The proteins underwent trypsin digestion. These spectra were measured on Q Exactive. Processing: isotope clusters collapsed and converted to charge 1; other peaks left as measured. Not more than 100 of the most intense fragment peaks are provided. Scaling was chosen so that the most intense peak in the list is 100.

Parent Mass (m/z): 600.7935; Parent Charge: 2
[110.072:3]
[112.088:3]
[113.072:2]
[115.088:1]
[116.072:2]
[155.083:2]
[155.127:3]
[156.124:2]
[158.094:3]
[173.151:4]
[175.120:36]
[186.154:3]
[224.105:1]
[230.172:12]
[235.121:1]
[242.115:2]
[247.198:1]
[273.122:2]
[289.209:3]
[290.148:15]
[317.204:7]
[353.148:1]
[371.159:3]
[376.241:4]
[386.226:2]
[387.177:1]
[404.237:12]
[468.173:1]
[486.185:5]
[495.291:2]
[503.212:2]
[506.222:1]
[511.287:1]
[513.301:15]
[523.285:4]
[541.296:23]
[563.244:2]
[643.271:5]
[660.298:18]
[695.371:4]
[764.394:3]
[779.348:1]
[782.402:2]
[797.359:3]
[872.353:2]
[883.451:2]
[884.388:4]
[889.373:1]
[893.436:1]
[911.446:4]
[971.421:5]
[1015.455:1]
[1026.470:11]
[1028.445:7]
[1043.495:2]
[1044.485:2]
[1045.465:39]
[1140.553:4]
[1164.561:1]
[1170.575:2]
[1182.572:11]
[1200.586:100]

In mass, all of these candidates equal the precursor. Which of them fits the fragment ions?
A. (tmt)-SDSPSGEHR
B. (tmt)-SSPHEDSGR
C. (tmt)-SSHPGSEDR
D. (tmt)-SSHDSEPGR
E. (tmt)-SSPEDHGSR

The answer is C. Matched b and y ions per candidate: 4 for A, 7 for B, 14 for C, 8 for D and 6 for E.

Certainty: 99%
Annotation: 110.072 -> immonium H, 112.088 -> immonium R-NH3, 155.083 -> internal-PG, 158.094 -> y1-NH3, 175.120 -> y1, 224.105 -> internal-PGS-H2O, 230.172 -> tag ion, 235.121 -> internal-HP, 242.115 -> internal-PGS, 273.122 -> y2-NH3, 289.209 -> a1, 290.148 -> y2, 317.204 -> b1, 371.159 -> internal-PGSE, 376.241 -> a2, 386.226 -> b2-H2O, 404.237 -> b2, 486.185 -> internal-PGSED, 506.222 -> y4, 513.301 -> a3, 523.285 -> b3-H2O, 541.296 -> b3, 563.244 -> y5, 643.271 -> y6-NH3, 660.298 -> y6, 695.371 -> b5, 764.394 -> b6-H2O, 779.348 -> y7-H2O, 782.402 -> b6, 797.359 -> y7, 883.451 -> a7, 884.388 -> y8, 893.436 -> b7-H2O, 911.446 -> b7, 1026.470 -> b8, 1200.586 -> precursor